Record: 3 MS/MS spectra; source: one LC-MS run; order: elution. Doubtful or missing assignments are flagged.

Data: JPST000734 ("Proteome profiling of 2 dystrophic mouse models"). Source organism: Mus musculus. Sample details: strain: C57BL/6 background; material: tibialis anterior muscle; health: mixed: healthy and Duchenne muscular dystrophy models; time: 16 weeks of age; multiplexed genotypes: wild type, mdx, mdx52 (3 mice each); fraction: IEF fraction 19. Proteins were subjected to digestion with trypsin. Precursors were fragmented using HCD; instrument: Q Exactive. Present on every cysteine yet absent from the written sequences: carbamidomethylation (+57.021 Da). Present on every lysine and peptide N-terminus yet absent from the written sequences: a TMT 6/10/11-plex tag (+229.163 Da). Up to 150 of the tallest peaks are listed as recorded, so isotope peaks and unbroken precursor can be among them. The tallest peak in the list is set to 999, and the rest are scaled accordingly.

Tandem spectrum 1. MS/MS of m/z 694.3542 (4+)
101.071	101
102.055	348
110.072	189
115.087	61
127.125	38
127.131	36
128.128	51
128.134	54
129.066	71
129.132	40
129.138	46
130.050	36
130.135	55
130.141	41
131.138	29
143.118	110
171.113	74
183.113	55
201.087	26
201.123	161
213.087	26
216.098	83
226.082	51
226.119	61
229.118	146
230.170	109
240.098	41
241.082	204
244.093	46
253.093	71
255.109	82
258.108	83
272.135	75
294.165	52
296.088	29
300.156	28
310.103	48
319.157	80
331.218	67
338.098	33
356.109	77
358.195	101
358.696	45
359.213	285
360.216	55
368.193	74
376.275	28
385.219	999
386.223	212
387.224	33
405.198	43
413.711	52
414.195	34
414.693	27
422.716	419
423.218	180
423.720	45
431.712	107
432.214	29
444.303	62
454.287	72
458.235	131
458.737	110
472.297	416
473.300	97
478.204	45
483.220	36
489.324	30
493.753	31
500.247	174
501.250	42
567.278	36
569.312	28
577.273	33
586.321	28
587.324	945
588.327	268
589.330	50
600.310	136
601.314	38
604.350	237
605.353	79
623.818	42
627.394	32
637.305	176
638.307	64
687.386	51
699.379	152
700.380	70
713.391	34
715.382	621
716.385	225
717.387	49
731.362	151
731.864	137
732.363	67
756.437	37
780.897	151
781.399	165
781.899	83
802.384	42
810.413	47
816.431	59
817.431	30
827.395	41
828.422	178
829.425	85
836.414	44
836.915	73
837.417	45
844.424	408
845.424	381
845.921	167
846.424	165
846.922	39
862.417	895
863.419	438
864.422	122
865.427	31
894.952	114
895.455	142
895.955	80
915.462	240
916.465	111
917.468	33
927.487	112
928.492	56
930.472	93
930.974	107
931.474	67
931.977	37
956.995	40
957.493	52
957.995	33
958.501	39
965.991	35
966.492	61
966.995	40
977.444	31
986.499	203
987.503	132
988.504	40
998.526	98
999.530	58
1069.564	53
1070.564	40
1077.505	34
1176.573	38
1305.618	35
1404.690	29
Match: EIDQEAAVEVSQLRDPQHDLD[Dehydrated]R
How sure: 90%
Ion assignments: 101.07 [imm Q], 102.06 [imm E], 110.07 [imm H], 127.13 [reporter], 127.13 [reporter], 128.13 [reporter], 128.13 [reporter], 129.13 [reporter], 129.14 [reporter], 130.14 [reporter], 130.14 [reporter], 131.14 [reporter], 143.12 [internal AV-CO], 171.11 [internal AV], 201.09 [internal EA], 201.12 [internal ID-CO], 213.09 [internal DP], 216.10 [internal SQ], 226.12 [internal PQ], 229.12 [internal ID], 230.17 [whole tag], 240.10 [internal QE-H2O], 244.09 [internal DQ], 253.09 [internal HD], 255.11 [y2-NH3], 258.11 [internal QE], 272.14 [y2], 300.16 [internal AVE], 319.16 [y5^2+], 331.22 [a1], 359.21 [b1], 360.22 [b1 isotope], 368.19 [y3-NH3], 385.22 [y3], 386.22 [y3 isotope], 387.22 [y3 2nd isotope], 431.71 [y7^2+], 432.21 [y7^2+ isotope], 444.30 [a2], 454.29 [b2-H2O], 472.30 [b2], 473.30 [b2 isotope], 478.20 [internal DPQH], 483.22 [y4-NH3], 500.25 [y4], 501.25 [y4 isotope], 567.28 [y9^2+], 569.31 [b3-H2O], 587.32 [b3], 588.33 [b3 isotope], 589.33 [b3 2nd isotope], 623.82 [y10^2+], 637.31 [y5], 638.31 [y5 isotope], 687.39 [a4], 715.38 [b4], 716.39 [b4 isotope], 717.39 [b4 2nd isotope], 731.36 [y12^2+], 731.86 [y12^2+ isotope], 732.36 [y12^2+ 2nd isotope], 780.90 [y13^2+], 781.40 [y13^2+ isotope], 781.90 [y13^2+ 2nd isotope], 816.43 [a5], 817.43 [a5 isotope], 827.40 [b5-NH3], 836.41 [y14-H2O^2+], 836.92 [y14-H2O^2+ isotope], 837.42 [y14-H2O^2+ 2nd isotope], 844.42 [b5], 845.42 [b5 isotope], 846.42 [b5 2nd isotope], 862.42 [y7], 863.42 [y7 isotope], 864.42 [y7 2nd isotope], 865.43 [y7 3rd isotope], 894.95 [y15^2+], 895.46 [y15^2+ isotope], 895.96 [y15^2+ 2nd isotope], 915.46 [b6], 916.47 [b6 isotope], 917.47 [b6 2nd isotope], 930.47 [y16^2+], 930.97 [y16^2+ isotope], 931.47 [y16^2+ 2nd isotope], 931.98 [y16^2+ 3rd isotope], 957.00 [b15^2+], 957.49 [b15^2+ isotope], 958.00 [b15^2+ 2nd isotope], 958.50 [a7], 965.99 [y17^2+], 966.49 [y17^2+ isotope], 967.00 [y17^2+ 2nd isotope], 977.44 [y8], 986.50 [b7], 987.50 [b7 isotope], 988.50 [b7 2nd isotope]

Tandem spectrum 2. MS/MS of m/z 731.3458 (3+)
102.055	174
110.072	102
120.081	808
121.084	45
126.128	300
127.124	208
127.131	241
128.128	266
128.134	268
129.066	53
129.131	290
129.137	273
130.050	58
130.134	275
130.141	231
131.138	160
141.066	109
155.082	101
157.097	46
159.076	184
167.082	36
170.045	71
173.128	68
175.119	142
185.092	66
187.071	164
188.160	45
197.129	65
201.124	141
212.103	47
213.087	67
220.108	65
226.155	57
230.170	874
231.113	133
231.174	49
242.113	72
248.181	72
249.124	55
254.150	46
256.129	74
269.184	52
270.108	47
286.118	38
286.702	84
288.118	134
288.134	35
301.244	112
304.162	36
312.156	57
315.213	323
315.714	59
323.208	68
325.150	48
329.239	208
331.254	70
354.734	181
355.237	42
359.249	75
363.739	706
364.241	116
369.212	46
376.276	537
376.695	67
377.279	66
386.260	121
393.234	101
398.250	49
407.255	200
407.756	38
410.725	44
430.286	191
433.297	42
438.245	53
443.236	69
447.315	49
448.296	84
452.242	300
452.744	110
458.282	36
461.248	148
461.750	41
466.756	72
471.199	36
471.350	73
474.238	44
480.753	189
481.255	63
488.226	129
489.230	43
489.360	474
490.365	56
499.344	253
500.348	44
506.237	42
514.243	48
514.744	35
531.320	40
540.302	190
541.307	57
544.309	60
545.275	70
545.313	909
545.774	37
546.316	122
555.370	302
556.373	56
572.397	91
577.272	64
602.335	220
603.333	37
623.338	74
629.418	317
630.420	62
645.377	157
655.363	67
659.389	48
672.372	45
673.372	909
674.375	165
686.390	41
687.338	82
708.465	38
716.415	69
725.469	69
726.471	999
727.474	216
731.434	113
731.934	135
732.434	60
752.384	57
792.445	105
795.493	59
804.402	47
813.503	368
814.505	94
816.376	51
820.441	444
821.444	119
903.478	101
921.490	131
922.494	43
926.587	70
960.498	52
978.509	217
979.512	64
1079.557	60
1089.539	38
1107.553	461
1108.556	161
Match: YFM[Oxidation]EQTVEDNLAW[Oxidation]ER
How sure: 40%
Ion assignments: 102.06 [imm E], 120.08 [imm F], 121.08 [imm F isotope], 126.13 [reporter], 127.12 [reporter], 127.13 [reporter], 128.13 [reporter], 128.13 [reporter], 129.13 [reporter], 129.14 [reporter], 130.13 [reporter], 130.14 [reporter], 131.14 [reporter], 175.12 [y1], 230.17 [whole tag], 231.17 [whole tag isotope], 304.16 [y2], 393.23 [b1], 488.23 [y3-H2O], 489.23 [y3-H2O isotope], 506.24 [y3], 540.30 [b2], 541.31 [b2 isotope], 577.27 [y4], 623.34 [b3-CH4SO], 687.34 [b3], 752.38 [b4-CH4SO], 804.40 [y6], 816.38 [b4]

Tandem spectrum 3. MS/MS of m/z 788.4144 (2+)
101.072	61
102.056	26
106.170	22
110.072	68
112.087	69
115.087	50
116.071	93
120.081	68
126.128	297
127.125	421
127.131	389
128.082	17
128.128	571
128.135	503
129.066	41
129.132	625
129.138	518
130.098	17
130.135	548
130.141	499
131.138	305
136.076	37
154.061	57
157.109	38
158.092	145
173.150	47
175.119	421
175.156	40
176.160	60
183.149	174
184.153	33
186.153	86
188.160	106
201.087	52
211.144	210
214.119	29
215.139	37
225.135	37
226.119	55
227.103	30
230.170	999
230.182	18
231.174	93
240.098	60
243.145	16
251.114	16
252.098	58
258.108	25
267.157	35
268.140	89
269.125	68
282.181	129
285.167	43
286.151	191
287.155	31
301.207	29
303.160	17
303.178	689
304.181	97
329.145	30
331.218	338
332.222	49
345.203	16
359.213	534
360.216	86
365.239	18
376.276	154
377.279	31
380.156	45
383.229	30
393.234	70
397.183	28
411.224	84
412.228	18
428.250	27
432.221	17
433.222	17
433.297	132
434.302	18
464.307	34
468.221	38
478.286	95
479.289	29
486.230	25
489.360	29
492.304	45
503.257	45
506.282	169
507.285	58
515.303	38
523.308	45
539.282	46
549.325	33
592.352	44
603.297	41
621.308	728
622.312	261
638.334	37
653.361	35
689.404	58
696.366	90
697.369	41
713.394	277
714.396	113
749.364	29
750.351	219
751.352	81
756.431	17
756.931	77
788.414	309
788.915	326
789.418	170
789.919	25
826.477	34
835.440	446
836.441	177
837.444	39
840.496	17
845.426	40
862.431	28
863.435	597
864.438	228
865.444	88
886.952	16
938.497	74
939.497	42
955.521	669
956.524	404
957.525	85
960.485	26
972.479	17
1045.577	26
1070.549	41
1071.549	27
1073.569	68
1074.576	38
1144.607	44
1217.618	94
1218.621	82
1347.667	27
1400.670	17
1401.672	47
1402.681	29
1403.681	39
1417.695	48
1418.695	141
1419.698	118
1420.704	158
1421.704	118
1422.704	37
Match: none found